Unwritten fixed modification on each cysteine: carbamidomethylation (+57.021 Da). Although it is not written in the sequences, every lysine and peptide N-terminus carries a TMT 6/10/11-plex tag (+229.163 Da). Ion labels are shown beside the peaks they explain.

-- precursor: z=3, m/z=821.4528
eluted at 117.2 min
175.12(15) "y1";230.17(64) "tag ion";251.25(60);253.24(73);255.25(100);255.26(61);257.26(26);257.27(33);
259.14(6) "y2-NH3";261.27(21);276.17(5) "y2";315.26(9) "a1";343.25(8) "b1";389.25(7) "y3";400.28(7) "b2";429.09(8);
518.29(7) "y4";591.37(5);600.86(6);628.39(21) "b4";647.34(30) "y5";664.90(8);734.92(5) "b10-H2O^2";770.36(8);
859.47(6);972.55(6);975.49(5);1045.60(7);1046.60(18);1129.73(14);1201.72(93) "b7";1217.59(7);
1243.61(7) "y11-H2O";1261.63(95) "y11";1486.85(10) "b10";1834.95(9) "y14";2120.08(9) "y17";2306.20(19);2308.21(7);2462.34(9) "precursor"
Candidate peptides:
* LGIDKTDPSTLTDEEITR [99%]
PTMs: only the fixed ones; Formula: C100[13C]8H182N24[15N]2O38; Calculated monoisotopic mass: 2461.3317 Da; Precursor mass error: +2.0 ppm; Backbone bonds with an ion: 10 of 17; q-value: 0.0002

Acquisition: The specimen is from Cyprinodon variegatus. Conditions of this sample: run type: fraction series; material: liver; sex: male; TMT mix: 5 ethinyl estradiol 100 ng/L pools and 5 solvent control (DMSO) pools; time: 7 days exposure. Proteolysis was carried out with trypsin. MS instrument: LTQ Orbitrap Elite.